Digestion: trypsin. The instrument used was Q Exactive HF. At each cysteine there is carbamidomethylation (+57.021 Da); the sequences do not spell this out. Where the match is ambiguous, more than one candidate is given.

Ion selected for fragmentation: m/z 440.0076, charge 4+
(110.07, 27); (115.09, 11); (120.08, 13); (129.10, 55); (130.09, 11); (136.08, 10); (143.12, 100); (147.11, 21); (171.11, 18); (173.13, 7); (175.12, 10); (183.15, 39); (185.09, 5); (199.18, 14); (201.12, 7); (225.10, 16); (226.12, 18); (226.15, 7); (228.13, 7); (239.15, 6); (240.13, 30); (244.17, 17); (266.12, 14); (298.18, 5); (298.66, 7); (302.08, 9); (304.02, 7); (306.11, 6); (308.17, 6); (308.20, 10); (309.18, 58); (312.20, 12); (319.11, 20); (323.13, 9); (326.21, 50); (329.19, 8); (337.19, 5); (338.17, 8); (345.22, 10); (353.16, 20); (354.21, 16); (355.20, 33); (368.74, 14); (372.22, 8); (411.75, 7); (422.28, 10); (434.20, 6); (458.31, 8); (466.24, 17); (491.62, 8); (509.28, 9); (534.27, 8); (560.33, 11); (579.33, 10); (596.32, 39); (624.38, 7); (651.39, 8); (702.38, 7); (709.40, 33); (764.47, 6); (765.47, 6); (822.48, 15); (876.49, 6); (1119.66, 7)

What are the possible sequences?
GLNPQKPSILLSHQPK, very strong, 99%

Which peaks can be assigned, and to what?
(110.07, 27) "imm(H)"; (115.09, 11) "unassigned"; (120.08, 13) "unassigned"; (129.10, 55) "y1-H2O"; (130.09, 11) "y1-NH3"; (136.08, 10) "unassigned"; (143.12, 100) "a2"; (147.11, 21) "y1"; (171.11, 18) "b2"; (173.13, 7) "unassigned"; (175.12, 10) "unassigned"; (183.15, 39) "unassigned"; (185.09, 5) "unassigned"; (199.18, 14) "unassigned"; (201.12, 7) "unassigned"; (225.10, 16) "unassigned"; (226.12, 18) "unassigned"; (226.15, 7) "y2-H2O"; (228.13, 7) "unassigned"; (239.15, 6) "unassigned"; (240.13, 30) "unassigned"; (244.17, 17) "y2"; (266.12, 14) "unassigned"; (298.18, 5) "internal PSI"; (298.66, 7) "y5²⁺"; (302.08, 9) "unassigned"; (304.02, 7) "unassigned"; (306.11, 6) "unassigned"; (308.17, 6) "unassigned"; (308.20, 10) "unassigned"; (309.18, 58) "unassigned"; (312.20, 12) "unassigned"; (319.11, 20) "unassigned"; (323.13, 9) "unassigned"; (326.21, 50) "unassigned"; (329.19, 8) "unassigned"; (337.19, 5) "unassigned"; (338.17, 8) "unassigned"; (345.22, 10) "unassigned"; (353.16, 20) "internal SHQ"; (354.21, 16) "y3-H2O"; (355.20, 33) "y6²⁺"; (368.74, 14) "unassigned"; (372.22, 8) "y3"; (411.75, 7) "y7²⁺"; (422.28, 10) "unassigned"; (434.20, 6) "unassigned"; (458.31, 8) "unassigned"; (466.24, 17) "internal LSHQ"; (491.62, 8) "y13³⁺"; (509.28, 9) "y4"; (534.27, 8) "unassigned"; (560.33, 11) "y10²⁺"; (579.33, 10) "unassigned"; (596.32, 39) "y5"; (624.38, 7) "y11²⁺"; (651.39, 8) "internal PQKPSI"; (702.38, 7) "unassigned"; (709.40, 33) "y6"; (764.47, 6) "unassigned"; (765.47, 6) "unassigned"; (822.48, 15) "y7"; (876.49, 6) "unassigned"; (1119.66, 7) "y10"

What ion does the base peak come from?
m/z 143.12 is due to a2, that is, the first 2 residues (GL), charge 1+, minus CO.

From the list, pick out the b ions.
b2.

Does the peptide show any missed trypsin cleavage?
No, none.